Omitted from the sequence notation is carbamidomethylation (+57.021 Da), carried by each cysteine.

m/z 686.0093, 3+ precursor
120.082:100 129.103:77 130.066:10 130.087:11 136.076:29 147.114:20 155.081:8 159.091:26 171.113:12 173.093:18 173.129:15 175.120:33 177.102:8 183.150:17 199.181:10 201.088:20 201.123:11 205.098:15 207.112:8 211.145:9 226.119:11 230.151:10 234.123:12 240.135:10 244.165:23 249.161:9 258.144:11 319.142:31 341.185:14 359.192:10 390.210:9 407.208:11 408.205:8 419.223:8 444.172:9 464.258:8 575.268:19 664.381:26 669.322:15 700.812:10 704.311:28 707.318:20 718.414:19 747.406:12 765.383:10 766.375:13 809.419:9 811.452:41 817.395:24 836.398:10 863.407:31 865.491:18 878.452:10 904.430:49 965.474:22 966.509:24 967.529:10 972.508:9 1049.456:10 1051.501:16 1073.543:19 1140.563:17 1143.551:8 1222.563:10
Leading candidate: AIHGGNFQGTPIGVAMDNTR
Posterior probability: 0.90
Competing matches: n/a
Modifications: none | Calculated monoisotopic mass: 2054.9956 Da | Matched intensity: 23% | Backbone bonds with an ion: 5 of 19 | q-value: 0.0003
Matched peaks: 175.120: y1; 390.210: y3; 707.318: y6; 863.407: y8; 1073.543: y10; 965.474: b10-H2O; 319.142: int. GNF; 120.082: immonium F

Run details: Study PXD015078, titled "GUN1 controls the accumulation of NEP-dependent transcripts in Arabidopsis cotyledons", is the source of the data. This sample is of Arabidopsis thaliana origin. Sample details: strain: Col-0; genotype: wild type; material: seedlings (cotyledons); treatment: lincomycin; time: 6 days after sowing; extract: soluble protein fraction. The proteins were cleaved with trypsin. The data come from Q Exactive.